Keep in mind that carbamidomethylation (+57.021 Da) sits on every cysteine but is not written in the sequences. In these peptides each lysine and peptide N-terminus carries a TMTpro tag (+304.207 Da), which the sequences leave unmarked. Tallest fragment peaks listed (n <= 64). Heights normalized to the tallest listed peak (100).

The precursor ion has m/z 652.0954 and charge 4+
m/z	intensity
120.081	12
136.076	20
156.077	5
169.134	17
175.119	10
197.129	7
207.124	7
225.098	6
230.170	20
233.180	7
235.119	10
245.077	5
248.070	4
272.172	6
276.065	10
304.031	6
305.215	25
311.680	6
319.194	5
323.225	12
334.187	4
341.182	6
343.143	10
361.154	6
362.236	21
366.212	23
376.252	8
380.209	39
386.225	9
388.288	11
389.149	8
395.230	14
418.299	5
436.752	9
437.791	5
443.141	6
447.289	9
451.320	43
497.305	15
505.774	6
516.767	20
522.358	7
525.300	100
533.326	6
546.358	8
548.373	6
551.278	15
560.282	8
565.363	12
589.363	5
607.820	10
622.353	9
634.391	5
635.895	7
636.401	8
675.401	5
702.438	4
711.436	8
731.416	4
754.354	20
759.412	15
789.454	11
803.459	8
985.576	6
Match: GYPHLCSICDLPVHSNK - very high, 99%
Modifications: only the fixed ones; Mass error: +3.3 ppm; Cleavages seen: 12 of 16
Explained peaks:
120.081	12	?
136.076	20	imm(Y)
156.077	5	?
169.134	17	int PV-CO
175.119	10	?
197.129	7	int PV
207.124	7	int PH-CO
225.098	6	int HS
230.170	20	?
233.180	7	?
235.119	10	int PH
245.077	5	?
248.070	4	int CS
272.172	6	?
276.065	10	int CD
304.031	6	?
305.215	25	cleaved tag
311.680	6	?
319.194	5	?
323.225	12	?
334.187	4	int PVH
341.182	6	?
343.143	10	int LCS-H2O
361.154	6	int LCS
362.236	21	b1
366.212	23	?
376.252	8	?
380.209	39	b4²⁺
386.225	9	y4-H2O²⁺
388.288	11	?
389.149	8	int ICD
395.230	14	y4²⁺
418.299	5	?
436.752	9	b5²⁺
437.791	5	?
443.141	6	?
447.289	9	?
451.320	43	y1
497.305	15	a2
505.774	6	?
516.767	20	b6²⁺
522.358	7	?
525.300	100	b2
533.326	6	?
546.358	8	?
548.373	6	?
551.278	15	b7-H2O²⁺
560.282	8	b7²⁺
565.363	12	y2
589.363	5	?
607.820	10	b8-H2O²⁺
622.353	9	b3
634.391	5	?
635.895	7	?
636.401	8	?
675.401	5	?
702.438	4	?
711.436	8	?
731.416	4	a4
754.354	20	b10²⁺
759.412	15	b4
789.454	11	y4
803.459	8	?
985.576	6	y6

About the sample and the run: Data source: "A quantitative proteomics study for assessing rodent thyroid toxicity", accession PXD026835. This one is from Rattus norvegicus. Male Wistar rats were fed the direct thyroid toxicant propylthiouracil or the indirect toxicant phenytoin at two doses for 2 or 4 weeks, or 4 weeks plus 2 weeks recovery, with vehicle-diet controls, to study thyroid toxicity by multi-omics. Liver and thyroid proteomes were measured in TMTpro 16-plex mixes, each combining treatment groups, controls and a pooled reference. The runs here are the two fractions of one liver TMT mix. Sample details: strain: Wistar (RjHan:WI), male; material: liver; fraction: 1. Proteolysis: trypsin. Instrument used: Q Exactive HF. Fragmentation used: HCD.